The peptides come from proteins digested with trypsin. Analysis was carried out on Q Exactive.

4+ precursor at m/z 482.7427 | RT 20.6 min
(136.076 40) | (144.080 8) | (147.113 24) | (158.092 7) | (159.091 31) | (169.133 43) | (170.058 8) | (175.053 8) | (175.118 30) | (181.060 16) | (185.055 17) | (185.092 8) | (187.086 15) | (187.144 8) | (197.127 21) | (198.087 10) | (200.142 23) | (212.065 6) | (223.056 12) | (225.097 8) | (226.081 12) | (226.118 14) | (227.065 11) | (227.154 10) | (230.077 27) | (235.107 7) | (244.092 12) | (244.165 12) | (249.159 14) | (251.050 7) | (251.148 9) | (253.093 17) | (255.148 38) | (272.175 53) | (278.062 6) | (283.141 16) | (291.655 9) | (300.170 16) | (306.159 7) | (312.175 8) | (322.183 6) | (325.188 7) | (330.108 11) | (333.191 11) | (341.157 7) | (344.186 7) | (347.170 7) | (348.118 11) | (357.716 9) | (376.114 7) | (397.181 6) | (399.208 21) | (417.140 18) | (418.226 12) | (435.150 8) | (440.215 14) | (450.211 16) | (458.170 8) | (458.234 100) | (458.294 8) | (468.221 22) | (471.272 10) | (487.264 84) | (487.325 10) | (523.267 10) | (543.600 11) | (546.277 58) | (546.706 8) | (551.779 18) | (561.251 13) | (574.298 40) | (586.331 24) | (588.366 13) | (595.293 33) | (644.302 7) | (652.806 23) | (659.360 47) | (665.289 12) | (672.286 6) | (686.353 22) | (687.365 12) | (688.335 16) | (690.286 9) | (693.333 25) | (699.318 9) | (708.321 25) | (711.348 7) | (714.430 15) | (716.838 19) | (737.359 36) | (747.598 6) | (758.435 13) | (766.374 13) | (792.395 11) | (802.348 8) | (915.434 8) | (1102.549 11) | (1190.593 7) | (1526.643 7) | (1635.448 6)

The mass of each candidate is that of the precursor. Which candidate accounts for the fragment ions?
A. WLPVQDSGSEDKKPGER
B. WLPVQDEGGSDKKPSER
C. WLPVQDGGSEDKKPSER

A, peptide WLPVQDSGSEDKKPGER. A count of matched b and y ions gives 14 for A, 7 for B and 7 for C.

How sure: almost certain
Fragment matches: y1-NH3 158.092; imm W 159.091; y1 175.118; a2 272.175; b2 300.170; internal PVQ 325.188; y6²⁺ 357.716; internal PVQD 440.215; y4 458.234; y9²⁺ 523.267; y15³⁺ 543.600; y10²⁺ 551.779; y5 586.331; y11²⁺ 595.293; y12²⁺ 652.806; y13-NH3²⁺ 708.321; y6 714.430; y13²⁺ 716.838; y14²⁺ 766.374; y10 1102.549